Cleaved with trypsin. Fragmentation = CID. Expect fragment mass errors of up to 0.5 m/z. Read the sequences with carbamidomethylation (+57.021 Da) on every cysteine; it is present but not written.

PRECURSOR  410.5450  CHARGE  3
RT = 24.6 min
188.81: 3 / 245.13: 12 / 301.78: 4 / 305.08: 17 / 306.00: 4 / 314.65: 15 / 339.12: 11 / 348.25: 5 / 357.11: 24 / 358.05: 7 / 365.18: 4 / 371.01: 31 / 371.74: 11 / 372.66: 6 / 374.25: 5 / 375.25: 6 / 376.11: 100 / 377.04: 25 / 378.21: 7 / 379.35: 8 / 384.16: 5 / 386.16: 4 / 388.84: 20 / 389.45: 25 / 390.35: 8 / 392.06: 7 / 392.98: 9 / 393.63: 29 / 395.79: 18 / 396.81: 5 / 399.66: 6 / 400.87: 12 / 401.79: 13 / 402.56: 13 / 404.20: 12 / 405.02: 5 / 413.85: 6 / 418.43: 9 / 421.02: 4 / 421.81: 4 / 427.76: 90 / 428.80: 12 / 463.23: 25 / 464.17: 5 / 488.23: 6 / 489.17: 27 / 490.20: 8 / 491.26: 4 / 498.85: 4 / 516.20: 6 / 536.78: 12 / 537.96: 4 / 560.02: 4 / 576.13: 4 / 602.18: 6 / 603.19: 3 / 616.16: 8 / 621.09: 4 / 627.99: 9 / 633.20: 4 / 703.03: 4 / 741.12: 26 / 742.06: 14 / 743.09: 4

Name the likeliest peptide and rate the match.
VHDEM(ox)LLAASK [secure]

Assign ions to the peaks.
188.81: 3 unassigned / 245.13: 12 y5 2+ / 301.78: 4 y6 2+ / 305.08: 17 y3 / 306.00: 4 unassigned / 314.65: 15 b5 2+ / 339.12: 11 unassigned / 348.25: 5 unassigned / 357.11: 24 unassigned / 358.05: 7 unassigned / 365.18: 4 unassigned / 371.01: 31 b6 2+ / 371.74: 11 unassigned / 372.66: 6 unassigned / 374.25: 5 unassigned / 375.25: 6 y7 2+ / 376.11: 100 y4 / 377.04: 25 y4 M+1 / 378.21: 7 unassigned / 379.35: 8 unassigned / 384.16: 5 unassigned / 386.16: 4 unassigned / 388.84: 20 unassigned / 389.45: 25 unassigned / 390.35: 8 unassigned / 392.06: 7 unassigned / 392.98: 9 unassigned / 393.63: 29 unassigned / 395.79: 18 unassigned / 396.81: 5 unassigned / 399.66: 6 unassigned / 400.87: 12 unassigned / 401.79: 13 unassigned / 402.56: 13 unassigned / 404.20: 12 unassigned / 405.02: 5 unassigned / 413.85: 6 unassigned / 418.43: 9 unassigned / 421.02: 4 unassigned / 421.81: 4 unassigned / 427.76: 90 b7 2+ / 428.80: 12 unassigned / 463.23: 25 b8 2+ / 464.17: 5 unassigned / 488.23: 6 unassigned / 489.17: 27 y5 / 490.20: 8 y5 M+1 / 491.26: 4 unassigned / 498.85: 4 unassigned / 516.20: 6 unassigned / 536.78: 12 unassigned / 537.96: 4 unassigned / 560.02: 4 unassigned / 576.13: 4 unassigned / 602.18: 6 y6 / 603.19: 3 unassigned / 616.16: 8 unassigned / 621.09: 4 unassigned / 627.99: 9 b5 / 633.20: 4 unassigned / 703.03: 4 unassigned / 741.12: 26 b6 / 742.06: 14 b6 M+1 / 743.09: 4 unassigned

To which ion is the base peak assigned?
Ion y4 is the peak at m/z 376.11: the last 4 residues (AASK), charge 1+.

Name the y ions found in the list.
y3, y4, y5, y6 and y7.

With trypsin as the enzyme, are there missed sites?
No.